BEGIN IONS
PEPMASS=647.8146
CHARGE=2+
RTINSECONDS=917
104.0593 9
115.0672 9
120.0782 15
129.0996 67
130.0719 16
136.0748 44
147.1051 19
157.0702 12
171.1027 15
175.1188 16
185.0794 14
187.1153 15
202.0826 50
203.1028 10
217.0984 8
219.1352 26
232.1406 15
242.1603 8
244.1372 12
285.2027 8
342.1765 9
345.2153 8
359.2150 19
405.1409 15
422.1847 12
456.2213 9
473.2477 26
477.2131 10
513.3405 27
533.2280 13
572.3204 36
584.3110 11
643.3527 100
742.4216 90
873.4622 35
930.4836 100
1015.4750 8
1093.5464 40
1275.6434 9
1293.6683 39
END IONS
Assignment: SNYGMVAVNPSR
Assignment confidence: almost certain
Molecular formula: C54H87N17O18S
Precursor mass error: +0.8 ppm
Cleavages seen: 8 of 11
Observed mass: 1293.615 Da
Order not shown by the fragments: S1-N2, N9-S11
Peak labels: 643.3527 (y6), 930.4836 (y9), 742.4216 (y7), 202.0826 (b2), 136.0748 (imm Y), 1093.5464 (y10), 572.3204 (y5), 873.4622 (y8), 473.2477 (y4), 175.1188 (y1), 405.1409 (b4-17), 342.1765 (y3-17), 456.2213 (y4-17), 1015.4750 (b10-18)

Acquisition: The protease here was trypsin.